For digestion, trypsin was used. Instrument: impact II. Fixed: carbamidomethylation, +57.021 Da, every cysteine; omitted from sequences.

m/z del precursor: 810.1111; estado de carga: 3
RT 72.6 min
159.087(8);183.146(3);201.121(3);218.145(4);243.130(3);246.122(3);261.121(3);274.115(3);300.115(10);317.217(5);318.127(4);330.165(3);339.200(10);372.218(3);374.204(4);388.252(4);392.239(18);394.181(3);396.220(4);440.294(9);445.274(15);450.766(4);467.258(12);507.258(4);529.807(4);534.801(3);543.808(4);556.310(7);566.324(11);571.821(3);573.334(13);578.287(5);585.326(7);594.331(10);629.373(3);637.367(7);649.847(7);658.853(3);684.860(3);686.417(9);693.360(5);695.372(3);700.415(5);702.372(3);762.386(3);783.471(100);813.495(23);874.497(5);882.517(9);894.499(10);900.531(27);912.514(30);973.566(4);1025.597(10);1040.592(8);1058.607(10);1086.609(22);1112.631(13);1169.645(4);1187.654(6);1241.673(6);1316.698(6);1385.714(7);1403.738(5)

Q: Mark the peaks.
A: 317.217 -> y3+, 388.252 -> y4+, 445.274 -> y5+, 573.334 -> y6+, 686.417 -> y7+, 783.471 -> y8+, 392.239 -> y8++, 912.514 -> y9+, 1025.597 -> y10+, 1112.631 -> y11+, 1241.673 -> y12+, 440.294 -> b4+, 700.415 -> b6+, 813.495 -> b7+, 900.531 -> b8+, 450.766 -> b8++, 1086.609 -> b9+, 543.808 -> b9++, 1187.654 -> b10+, 594.331 -> b10++, 1316.698 -> b11+, 658.853 -> b11++, 1403.738 -> b12+, 702.372 -> b12++, 201.121 -> y2-NH3+, 556.310 -> y6-NH3+, 894.499 -> y9-H2O+, 882.517 -> b8-H2O+, 534.801 -> b9-H2O++, 1169.645 -> b10-H2O+, 585.326 -> b10-H2O++, 649.847 -> b11-H2O++, 1385.714 -> b12-H2O+, 693.360 -> b12-H2O++, 1058.607 -> a9+, 261.121 -> internal PY, 318.127 -> internal TES, 330.165 -> internal ESL, 339.200 -> internal PLQ, 374.204 -> internal PYL, 467.258 -> internal PLQGA

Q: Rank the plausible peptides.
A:
* GILRPYLSWTESLEPLQGAVAK (confidence 99%)

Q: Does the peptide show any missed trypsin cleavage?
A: None present.

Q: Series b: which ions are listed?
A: b4, b6, b7, b8, b9, b10, b11 and b12.

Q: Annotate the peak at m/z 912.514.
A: The identity of the m/z 912.514 peak is y9+: the last 9 residues (EPLQGAVAK), charge 1+.

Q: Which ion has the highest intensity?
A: The ion y8+ accounts for m/z 783.471: the last 8 residues (PLQGAVAK), charge 1+.